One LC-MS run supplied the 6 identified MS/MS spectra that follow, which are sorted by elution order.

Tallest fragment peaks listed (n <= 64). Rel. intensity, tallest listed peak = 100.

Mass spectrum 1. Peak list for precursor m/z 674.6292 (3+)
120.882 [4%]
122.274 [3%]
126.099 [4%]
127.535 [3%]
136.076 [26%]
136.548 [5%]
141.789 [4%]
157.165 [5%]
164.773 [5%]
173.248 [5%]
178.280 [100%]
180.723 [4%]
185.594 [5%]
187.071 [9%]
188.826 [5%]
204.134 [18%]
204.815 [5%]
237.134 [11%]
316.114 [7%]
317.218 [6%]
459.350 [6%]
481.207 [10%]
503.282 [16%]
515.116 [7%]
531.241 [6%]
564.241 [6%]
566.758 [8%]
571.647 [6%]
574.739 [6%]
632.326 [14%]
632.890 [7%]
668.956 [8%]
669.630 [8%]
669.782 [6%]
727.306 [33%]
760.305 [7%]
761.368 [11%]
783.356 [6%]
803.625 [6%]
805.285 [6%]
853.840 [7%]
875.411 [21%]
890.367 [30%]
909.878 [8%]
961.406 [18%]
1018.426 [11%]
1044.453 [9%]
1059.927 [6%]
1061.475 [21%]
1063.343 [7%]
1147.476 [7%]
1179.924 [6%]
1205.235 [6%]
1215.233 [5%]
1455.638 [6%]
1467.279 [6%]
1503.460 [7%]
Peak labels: 204.134 [y2 +GK], 317.218 [y3 +L], 503.282 [y5 +GE], 632.326 [y6 +E], 761.368 [y7 +E], 875.411 [y8 +N], 1061.475 [y10 +GE], 531.241 [y10(2+)], 566.758 [y11(2+) +A], 237.134 [b2 +VH], 564.241 [b5 +PDD], 727.306 [b6 +Y], 890.367 [b7 +Y], 961.406 [b8 +A], 481.207 [b8(2+)], 1018.426 [b9 +G], 1147.476 [b10 +E], 760.305 [b13(2+) +NEE], 909.878 [b16(2+) +GEL], 1044.453 [y10-NH3], 668.956 [precursor-NH3(3+)], 187.071 [GE internal], 316.114 [EEG internal], 136.076 [imm(Y)]
Candidate: VHPDDYYAGENEEGELGK
How sure: 0.99
Alternative assignments: none found
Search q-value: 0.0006; Source protein: Putative mannose-6-phosphate isomerase YvyI (yvyI, P39841); Protein positions: 97-114; Taxon: Bacillus subtilis; Stretches of unproven order: V1-H2, P3-D5, G14-E15, G17-K18

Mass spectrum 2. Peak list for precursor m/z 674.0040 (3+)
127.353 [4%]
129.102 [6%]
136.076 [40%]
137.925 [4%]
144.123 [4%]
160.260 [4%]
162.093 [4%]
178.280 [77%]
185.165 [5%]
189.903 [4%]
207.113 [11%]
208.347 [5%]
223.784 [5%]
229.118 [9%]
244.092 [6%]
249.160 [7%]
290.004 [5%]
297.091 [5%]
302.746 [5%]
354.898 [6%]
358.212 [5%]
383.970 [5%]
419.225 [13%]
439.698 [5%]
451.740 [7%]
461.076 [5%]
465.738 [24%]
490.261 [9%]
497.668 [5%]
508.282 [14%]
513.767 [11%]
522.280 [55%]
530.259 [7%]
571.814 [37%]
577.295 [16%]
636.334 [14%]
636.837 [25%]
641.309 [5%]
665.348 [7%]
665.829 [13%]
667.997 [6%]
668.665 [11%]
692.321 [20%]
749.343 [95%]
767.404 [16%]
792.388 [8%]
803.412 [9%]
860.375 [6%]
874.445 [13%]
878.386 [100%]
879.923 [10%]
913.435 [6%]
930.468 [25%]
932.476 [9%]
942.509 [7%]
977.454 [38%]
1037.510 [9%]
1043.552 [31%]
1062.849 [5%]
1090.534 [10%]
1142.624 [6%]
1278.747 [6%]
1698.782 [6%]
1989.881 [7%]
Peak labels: 419.225 [y5], 490.261 [y6 +A], 577.295 [y7 +S], 692.321 [y8 +D], 749.343 [y9 +G], 878.386 [y10 +E], 439.698 [y10(2+)], 977.454 [y11 +V], 1090.534 [y12 +L], 767.404 [b7], 930.468 [b8 +Y], 465.738 [b8(2+)], 1043.552 [b9 +L], 522.280 [b9(2+)], 1142.624 [b10 +V], 571.814 [b10(2+)], 636.334 [b11(2+) +E], 129.102 [y1-H2O], 860.375 [y10-H2O], 913.435 [b8-NH3], 513.767 [b9-NH3(2+)], 792.388 [b15-H2O(2+)], 667.997 [precursor-H2O(3+)], 229.118 [VE internal], 244.092 [NE internal], 136.076 [imm(Y)]
Candidate: NPAKNELYLVEGDSAGGSAK
How sure: 0.90
Alternative assignments: none found
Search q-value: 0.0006; Source protein: DNA topoisomerase 4 subunit B (parE, Q59192); Protein positions: 419-438; Taxon: Bacillus subtilis; Stretches of unproven order: N1-L7, G16-K20

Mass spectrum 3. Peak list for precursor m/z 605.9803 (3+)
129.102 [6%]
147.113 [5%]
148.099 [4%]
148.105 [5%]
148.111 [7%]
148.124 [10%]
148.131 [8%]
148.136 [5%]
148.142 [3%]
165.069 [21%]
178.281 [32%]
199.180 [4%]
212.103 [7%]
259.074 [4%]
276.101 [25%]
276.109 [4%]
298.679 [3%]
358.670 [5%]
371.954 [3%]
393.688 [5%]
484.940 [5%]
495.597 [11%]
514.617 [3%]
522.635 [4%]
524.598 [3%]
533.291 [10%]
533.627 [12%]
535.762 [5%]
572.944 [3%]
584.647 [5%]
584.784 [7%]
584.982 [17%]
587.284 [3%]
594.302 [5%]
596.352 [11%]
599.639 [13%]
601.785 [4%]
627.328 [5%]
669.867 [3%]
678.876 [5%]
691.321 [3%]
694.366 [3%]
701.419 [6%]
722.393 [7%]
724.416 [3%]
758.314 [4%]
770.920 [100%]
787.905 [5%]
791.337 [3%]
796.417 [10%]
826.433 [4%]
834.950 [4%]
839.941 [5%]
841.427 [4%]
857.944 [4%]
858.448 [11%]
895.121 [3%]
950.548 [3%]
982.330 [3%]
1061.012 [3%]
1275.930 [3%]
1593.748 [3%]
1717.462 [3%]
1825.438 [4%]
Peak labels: 147.113 [y1 +K], 701.419 [y7], 678.876 [y12(2+)], 722.393 [y13(2+) +S], 770.920 [y14(2+) +P], 834.950 [y15(2+) +Q], 276.101 [b2 +M(ox)Q], 129.102 [y1-H2O], 669.867 [y12-H2O(2+)], 826.433 [y15-NH3(2+)], 212.103 [b2-CH4SO], 259.074 [b2-NH3], 584.647 [precursor-CH4SO(3+)]
Candidate: M(ox)QPSERELQGAAELIK
How sure: 0.90
Alternative assignments: none found
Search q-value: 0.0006; Source protein: 3D-(3,5/4)-trihydroxycyclohexane-1,2-dione hydrolase (iolD, P42415); Protein positions: 213-228; Taxon: Bacillus subtilis; Stretches of unproven order: E5-Q9, G10-I15

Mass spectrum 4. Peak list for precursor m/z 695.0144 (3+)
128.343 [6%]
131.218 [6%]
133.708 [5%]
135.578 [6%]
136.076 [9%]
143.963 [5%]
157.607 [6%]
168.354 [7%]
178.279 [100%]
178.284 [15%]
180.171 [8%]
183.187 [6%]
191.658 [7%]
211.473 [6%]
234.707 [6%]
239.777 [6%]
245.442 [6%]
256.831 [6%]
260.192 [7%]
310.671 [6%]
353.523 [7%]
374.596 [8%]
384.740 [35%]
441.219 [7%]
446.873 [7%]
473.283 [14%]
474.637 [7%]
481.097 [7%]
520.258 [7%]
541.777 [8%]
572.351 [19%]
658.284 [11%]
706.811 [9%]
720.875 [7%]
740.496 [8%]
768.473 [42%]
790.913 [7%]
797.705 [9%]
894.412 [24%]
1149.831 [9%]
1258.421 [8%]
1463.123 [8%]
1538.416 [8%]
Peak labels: 473.283 [y4], 572.351 [y5 +V], 768.473 [y7 +PV], 384.740 [y7(2+)], 894.412 [b8], 658.284 [b11(2+) +YEE], 706.811 [b12(2+) +P], 136.076 [imm(Y)]
Candidate: GEPLHM(ox)NVYEEPVVLQGR
How sure: 0.90
Alternative assignments: none found
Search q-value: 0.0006; Source protein: Maltose phosphorylase (mdxK, O06993); Protein positions: 732-749; Taxon: Bacillus subtilis; Stretches of unproven order: G1-V8, Y9-E11, L15-R18

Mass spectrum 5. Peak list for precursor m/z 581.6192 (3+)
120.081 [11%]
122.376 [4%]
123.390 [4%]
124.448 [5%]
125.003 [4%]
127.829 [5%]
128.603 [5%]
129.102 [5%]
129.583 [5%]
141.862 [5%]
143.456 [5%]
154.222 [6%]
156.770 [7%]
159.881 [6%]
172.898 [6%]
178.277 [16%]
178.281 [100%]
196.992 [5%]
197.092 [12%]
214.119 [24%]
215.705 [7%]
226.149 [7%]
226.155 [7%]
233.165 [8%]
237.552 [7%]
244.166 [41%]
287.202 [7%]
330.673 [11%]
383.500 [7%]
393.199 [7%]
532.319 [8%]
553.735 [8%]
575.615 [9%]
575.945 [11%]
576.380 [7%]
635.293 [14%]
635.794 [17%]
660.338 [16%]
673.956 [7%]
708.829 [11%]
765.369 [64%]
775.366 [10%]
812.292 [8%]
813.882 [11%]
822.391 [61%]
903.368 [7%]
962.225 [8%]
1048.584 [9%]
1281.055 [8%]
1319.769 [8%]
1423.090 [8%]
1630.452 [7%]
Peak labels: 244.166 [y2 +PK], 660.338 [y5 +C[+71.0371]LE], 330.673 [y5(2+)], 775.366 [y6 +D], 635.293 [y10(2+)], 708.829 [y11(2+) +F], 765.369 [y12(2+) +L], 822.391 [y13(2+) +N], 214.119 [b2 +VN], 129.102 [y1-H2O], 226.155 [y2-H2O], 813.882 [y13-NH3(2+)], 197.092 [b2-NH3], 575.615 [precursor-H2O(3+)], 575.945 [precursor-NH3(3+)], 120.081 [imm(F)], 635.794 [y10(2+) M+1]
Candidate: VNLFHEDLDC[+71.0371]LEPK
How sure: 0.90
Alternative assignments: none found
Source protein: Penicillin V acylase (yxeI, P54948); Protein positions: 301-314; Taxon: Bacillus subtilis

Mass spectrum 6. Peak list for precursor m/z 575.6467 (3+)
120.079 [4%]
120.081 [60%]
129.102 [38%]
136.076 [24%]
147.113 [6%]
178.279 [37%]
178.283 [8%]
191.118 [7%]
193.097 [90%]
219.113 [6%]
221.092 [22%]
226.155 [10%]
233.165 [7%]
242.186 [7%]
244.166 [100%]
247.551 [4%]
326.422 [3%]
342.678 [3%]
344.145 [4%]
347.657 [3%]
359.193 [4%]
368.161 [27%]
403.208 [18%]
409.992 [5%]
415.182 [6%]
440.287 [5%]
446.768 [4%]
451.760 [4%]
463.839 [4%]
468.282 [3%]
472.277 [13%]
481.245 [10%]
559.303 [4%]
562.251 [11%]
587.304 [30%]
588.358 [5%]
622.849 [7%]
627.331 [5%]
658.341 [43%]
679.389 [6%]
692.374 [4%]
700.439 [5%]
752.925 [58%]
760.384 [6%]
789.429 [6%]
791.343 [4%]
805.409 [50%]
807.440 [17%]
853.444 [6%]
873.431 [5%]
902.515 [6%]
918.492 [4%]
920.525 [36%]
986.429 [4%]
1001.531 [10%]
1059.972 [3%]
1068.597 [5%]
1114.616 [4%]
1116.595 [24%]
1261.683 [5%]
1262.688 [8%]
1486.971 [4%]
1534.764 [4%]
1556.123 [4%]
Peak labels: 147.113 [y1 +K], 244.166 [y2 +P], 359.193 [y3 +D], 472.277 [y4 +L], 587.304 [y5 +D], 658.341 [y6 +A], 805.409 [y7 +F], 403.208 [y7(2+)], 918.492 [y8 +I], 1116.595 [y10 +PT], 622.849 [y11(2+) +K], 679.389 [y12(2+) +I], 752.925 [y13(2+) +F], 221.092 [b2 +GY], 368.161 [b3 +F], 481.245 [b4 +I], 807.440 [b7 +KPT], 920.525 [b8 +I], 627.331 [b11(2+) +FAD], 129.102 [y1-H2O], 226.155 [y2-H2O], 1001.531 [y9-H2O], 789.429 [b7-H2O], 902.515 [b8-H2O], 451.760 [b8-H2O(2+)], 193.097 [a2], 191.118 [FA-CO internal], 219.113 [FA internal], 242.186 [IK internal], 344.145 [DLD internal], 415.182 [ADLD internal], 440.287 [IKPT internal], 120.081 [imm(F)], 136.076 [imm(Y)]
Candidate: GYFIKPTIFADLDPK
How sure: 0.99
Alternative assignments: none found
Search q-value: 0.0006; Source protein: 1-pyrroline-5-carboxylate dehydrogenase 2 (putC, P94391); Protein positions: 395-409; Taxon: Bacillus subtilis; Stretches of unproven order: G1-Y2, P6-T7

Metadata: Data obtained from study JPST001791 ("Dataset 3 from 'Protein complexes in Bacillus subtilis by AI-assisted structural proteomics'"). organism=Bacillus subtilis subsp. subtilis str. 168. In-cell crosslinking mass spectrometry with the cleavable crosslinker DSSO was used to map protein-protein interactions in Bacillus subtilis. For this dataset the soluble proteome of crosslinked cells was separated by protein size exclusion chromatography into pools, each digested, with crosslinked peptides enriched and fractionated by cation exchange and peptide size exclusion chromatography before LC-MS; results were used to validate AlphaFold-Multimer models. Experimental condition: strain: 168; material: cells, soluble proteome; treatment: in-cell crosslinking with DSSO; extract: crosslinked peptides enriched by cation exchange and size exclusion chromatography. Proteins were cut into peptides with trypsin. Acquisition was done on Orbitrap Fusion Lumos.